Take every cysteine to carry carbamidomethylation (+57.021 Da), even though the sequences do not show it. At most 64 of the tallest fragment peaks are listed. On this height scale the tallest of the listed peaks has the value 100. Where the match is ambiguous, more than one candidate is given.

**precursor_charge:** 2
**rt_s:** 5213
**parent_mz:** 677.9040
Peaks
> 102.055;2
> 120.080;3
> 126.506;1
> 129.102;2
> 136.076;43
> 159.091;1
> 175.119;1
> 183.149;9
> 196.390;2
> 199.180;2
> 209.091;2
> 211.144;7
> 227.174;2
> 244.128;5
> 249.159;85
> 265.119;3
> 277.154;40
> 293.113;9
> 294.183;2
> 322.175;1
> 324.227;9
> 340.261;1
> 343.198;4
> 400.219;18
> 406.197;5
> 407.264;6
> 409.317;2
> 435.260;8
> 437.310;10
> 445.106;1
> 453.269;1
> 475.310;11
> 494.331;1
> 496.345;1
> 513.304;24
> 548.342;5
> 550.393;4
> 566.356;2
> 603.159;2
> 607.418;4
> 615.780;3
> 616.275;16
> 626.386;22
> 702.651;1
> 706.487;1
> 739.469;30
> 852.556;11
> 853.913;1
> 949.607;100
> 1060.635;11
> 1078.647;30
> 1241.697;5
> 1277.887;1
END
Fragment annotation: E immonium (102.055), y(1)-H2O (129.102), Y immonium (136.076), PI-CO internal (183.149), IL-CO internal (199.180), PI internal (211.144), IL internal (227.174), y(2) (244.128), a(2) (249.159), YE-CO internal (265.119), b(2) (277.154), YE internal (293.113), PIL internal (324.227), ILL internal (340.261), y(3) (343.198), y(4) (400.219), b(3) (406.197), PILL internal (437.310), EPIL internal (453.269), y(9)^2 (475.310), y(5) (513.304), PILLL internal (550.393), PILLLG internal (607.418), y(6) (626.386), y(7) (739.469), y(8) (852.556), y(9) (949.607), y(10)-H2O (1060.635), y(10) (1078.647)
Call: LYEPILLLGVD(-18.01)K
Probability correct: 0.90
PTMs: dehydration on D11 | Intensity explained: 88% | Bonds covered: 9 of 11 | Protein: 40S ribosomal protein S16 (SMACR_04917, A0A8S8ZN42) | Protein positions: 47-58 | Protein's organism: Sordaria macrospora | Measured neutral mass: 1353.793 Da | Order taken from the database: L1-Y2, D11-K12

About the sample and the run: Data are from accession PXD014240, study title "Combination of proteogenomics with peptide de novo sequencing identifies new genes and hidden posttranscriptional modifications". Organism(s): Sordaria macrospora. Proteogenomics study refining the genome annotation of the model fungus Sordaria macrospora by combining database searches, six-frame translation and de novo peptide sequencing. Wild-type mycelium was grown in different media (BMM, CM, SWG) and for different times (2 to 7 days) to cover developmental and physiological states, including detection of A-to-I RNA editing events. Experimental condition: strain: R19027 (wild type); genotype: wild type; genome: PRJNA391581; material: mycelium; time: 7 days; medium: BMM liquid medium; method: trypsin digestion, pH 8. Proteolysis: trypsin.